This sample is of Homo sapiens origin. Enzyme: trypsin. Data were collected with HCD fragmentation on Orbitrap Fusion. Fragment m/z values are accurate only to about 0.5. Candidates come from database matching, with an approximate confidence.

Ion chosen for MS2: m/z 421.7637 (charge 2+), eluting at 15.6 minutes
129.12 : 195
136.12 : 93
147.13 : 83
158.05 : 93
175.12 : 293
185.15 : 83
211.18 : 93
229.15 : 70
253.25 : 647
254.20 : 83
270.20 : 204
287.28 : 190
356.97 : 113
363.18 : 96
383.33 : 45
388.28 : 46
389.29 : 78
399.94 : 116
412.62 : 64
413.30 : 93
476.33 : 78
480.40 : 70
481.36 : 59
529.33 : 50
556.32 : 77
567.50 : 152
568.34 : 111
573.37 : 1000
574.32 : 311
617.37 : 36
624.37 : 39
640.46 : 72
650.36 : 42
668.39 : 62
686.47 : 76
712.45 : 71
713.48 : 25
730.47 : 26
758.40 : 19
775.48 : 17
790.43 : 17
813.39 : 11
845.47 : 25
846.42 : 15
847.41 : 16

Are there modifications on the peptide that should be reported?
Modifications to report: none.

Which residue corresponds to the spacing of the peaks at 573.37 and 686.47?
The distance between the peaks is 113.10, which fits the residue mass of leucine or isoleucine (L/I), 113.08.

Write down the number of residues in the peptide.
It has 7 residues.

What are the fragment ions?
573.37 (y5) | 253.25 (b2-NH3) | 574.32 (y5 13C) | 175.12 (y1) | 270.20 (b2) | 129.12 (a1) | 287.28 (y5^2+) | 567.50 (b5) | 158.05 (y1-NH3) | 389.29 (y3) | 556.32 (y5-NH3) | 686.47 (y6) | 640.46 (a6) | 650.36 (b6-H2O)

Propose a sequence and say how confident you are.
RISPITR (0.98)

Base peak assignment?
m/z 573.37 is y5: the last 5 residues (SPITR), charge 1+.

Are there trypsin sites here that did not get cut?
The peptide has 1, after R1.

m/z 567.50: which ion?
m/z 567.50, ion b5, the first 5 residues (RISPI), charge 1+.